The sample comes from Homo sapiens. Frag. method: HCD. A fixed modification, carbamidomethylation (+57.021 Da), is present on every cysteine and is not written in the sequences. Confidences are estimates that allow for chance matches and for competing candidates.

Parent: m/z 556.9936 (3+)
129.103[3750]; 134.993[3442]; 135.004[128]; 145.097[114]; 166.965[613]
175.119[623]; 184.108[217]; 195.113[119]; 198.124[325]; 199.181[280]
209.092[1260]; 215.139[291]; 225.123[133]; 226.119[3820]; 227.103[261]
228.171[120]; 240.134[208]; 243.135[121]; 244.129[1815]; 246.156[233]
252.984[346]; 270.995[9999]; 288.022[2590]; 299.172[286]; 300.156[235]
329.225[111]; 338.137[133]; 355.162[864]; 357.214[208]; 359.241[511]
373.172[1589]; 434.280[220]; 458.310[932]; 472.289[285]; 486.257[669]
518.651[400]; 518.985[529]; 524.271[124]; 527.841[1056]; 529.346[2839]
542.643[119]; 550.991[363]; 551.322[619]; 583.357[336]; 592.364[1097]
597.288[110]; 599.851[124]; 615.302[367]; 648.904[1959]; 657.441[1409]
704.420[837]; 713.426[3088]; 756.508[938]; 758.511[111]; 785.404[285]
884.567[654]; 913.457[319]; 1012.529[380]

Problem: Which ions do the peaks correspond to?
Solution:
215.139: internal EL-CO
225.123: internal EL-H2O
226.119: b2-H2O
227.103: b2-NH3
228.171: internal VK
243.135: internal EL
244.129: b2
299.172: internal GLQ
300.156: internal LEG
329.225: y5^2
355.162: b3-H2O
373.172: b3
486.257: b4
518.651: y13^3
518.985: y13^3 iso1
527.841: y9^2
529.346: y4
550.991: p-H2O^3
551.322: p-NH3^3
583.357: y10-H2O^2
592.364: y10^2
597.288: b5-H2O
615.302: b5
648.904: y11^2
657.441: y5
704.420: y12-H2O^2
713.426: y12^2
756.508: y6
785.404: b7
884.567: y7
913.457: b8
1012.529: b9

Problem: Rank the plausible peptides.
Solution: DKELEGLQVKIQRL - confident